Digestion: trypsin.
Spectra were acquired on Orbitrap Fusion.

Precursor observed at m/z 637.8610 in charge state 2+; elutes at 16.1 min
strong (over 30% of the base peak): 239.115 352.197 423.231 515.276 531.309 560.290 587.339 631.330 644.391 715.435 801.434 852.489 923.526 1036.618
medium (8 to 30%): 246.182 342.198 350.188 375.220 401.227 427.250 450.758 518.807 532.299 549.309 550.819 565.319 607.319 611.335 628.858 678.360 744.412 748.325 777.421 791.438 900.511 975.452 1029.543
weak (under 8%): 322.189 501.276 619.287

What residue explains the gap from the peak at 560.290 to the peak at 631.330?
Difference 71.040, in line with alanine (A) (residue mass 71.037).

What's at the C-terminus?
Lysine, written K.

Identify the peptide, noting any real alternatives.
THLAHAIGVEVK (prob. 0.99)

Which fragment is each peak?
239.12,b2
246.18,y2
322.19,internal-HLA
352.20,b3
375.22,y3
401.23,b8^2
423.23,b4
450.76,b9^2
515.28,b10^2
518.81,y10^2
531.31,y5
532.30,a5
560.29,b5
587.34,y11^2
628.86,precursor-18^2
631.33,b6
644.39,y6
715.44,y7
744.41,b7
801.43,b8
852.49,y8
900.51,b9
923.53,y9
1029.54,b10
1036.62,y10

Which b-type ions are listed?
b2, b3, b4, b5, b6, b7, b8, b9 and b10.